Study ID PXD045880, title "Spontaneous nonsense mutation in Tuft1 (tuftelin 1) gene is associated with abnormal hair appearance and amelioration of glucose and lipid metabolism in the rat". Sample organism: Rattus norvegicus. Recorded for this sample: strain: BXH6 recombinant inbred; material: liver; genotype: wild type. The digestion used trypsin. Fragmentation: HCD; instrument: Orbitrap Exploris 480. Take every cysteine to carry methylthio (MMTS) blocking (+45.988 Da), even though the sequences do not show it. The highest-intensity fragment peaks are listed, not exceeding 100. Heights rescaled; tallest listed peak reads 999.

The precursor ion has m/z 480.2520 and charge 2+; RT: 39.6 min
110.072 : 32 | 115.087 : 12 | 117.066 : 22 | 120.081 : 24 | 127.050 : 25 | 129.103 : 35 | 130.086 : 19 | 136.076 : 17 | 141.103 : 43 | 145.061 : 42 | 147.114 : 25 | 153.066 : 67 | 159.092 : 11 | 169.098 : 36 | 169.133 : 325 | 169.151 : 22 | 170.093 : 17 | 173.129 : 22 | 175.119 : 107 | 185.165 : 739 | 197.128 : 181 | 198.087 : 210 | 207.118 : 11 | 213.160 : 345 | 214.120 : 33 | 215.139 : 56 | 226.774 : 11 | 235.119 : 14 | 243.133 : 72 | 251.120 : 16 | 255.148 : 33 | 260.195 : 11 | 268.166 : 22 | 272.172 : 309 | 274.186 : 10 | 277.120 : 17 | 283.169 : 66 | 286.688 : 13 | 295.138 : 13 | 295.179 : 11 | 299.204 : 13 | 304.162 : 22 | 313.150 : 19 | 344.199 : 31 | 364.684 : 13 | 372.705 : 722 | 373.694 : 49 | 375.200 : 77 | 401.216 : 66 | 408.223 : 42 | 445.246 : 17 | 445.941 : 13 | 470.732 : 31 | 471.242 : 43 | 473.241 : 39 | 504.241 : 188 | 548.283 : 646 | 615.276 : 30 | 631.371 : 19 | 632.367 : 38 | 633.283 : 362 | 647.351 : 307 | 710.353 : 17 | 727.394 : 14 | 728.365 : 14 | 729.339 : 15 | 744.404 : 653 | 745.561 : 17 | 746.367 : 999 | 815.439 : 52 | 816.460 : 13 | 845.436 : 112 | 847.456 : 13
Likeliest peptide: GSAPVFEPR
Posterior probability: 99%
Runners-up: none close
Calculated mass: 958.4872 Da | Precursor error: +2.3 ppm | Bond coverage: 7 of 8 | Observed mass: 958.489 Da | Residues the ladder does not order: G1-S2
Matched peaks:
175.119  y1
272.172  y2
401.216  y3
548.283  y4
647.351  y5
744.404  y6
372.705  y6 2+
815.439  y7
408.223  y7 2+
145.061  b2
313.150  b4
255.148  y2-NH3
127.050  b2-H2O
198.087  b3-H2O
295.138  b4-H2O
117.066  a2
471.242  precursor-H2O 2+
141.103  int(AP-CO)
169.098  int(AP)
169.133  int(PV-CO)
197.128  int(PV)
268.166  int(APV)
277.120  int(FE)
344.199  int(PVF)
473.241  int(PVFE)
120.081  Imm-F